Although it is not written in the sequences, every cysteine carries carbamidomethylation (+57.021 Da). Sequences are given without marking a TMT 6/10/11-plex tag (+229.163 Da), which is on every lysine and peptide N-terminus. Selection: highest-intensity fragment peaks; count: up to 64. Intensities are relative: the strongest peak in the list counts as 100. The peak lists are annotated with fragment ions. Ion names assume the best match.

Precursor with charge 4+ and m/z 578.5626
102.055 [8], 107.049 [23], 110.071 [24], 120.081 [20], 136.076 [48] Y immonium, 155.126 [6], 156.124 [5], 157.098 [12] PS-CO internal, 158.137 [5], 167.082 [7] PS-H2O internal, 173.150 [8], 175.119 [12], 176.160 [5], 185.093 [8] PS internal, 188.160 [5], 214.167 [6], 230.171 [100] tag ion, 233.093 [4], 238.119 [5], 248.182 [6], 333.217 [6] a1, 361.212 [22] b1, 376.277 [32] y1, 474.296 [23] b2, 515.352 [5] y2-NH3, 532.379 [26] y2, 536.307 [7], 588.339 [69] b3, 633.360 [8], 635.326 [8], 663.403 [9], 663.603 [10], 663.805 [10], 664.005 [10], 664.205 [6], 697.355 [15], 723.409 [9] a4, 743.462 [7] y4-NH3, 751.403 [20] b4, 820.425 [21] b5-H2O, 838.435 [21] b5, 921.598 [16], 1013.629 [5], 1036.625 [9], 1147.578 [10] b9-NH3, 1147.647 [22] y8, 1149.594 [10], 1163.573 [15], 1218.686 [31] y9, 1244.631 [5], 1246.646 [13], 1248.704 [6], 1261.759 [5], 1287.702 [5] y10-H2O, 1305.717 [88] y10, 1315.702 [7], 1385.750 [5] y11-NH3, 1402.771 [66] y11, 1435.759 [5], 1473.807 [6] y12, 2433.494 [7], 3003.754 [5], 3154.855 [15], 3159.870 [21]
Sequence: MLNYSAPSAGGCLLDRK
Match confidence: very high
Formula: C94[13C]8H169N25[15N]2O29S2
Error: -0.7 ppm
Intensity explained: 64%
Cleavages seen: 11 of 16
Protein match: mRNA decay activator protein ZFP36L1 (ZFP36L1, Q07352)
Stretches of unproven order: G10-D15

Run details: Sample source (organism): Homo sapiens. Recorded for this sample: strain: iPSC line with NKX2-1 GFP and SFTPC tdTomato reporters; material: iPSC-derived alveolar epithelial type 2 cells; genotype: doxycycline-inducible KRAS G12D in AAVS1; extract: whole proteome; tmt mix: doxycycline vs vehicle. Digest: trypsin. Analysis was carried out on Q Exactive HF-X. The software merged each recognised isotope cluster into one peak at charge 1.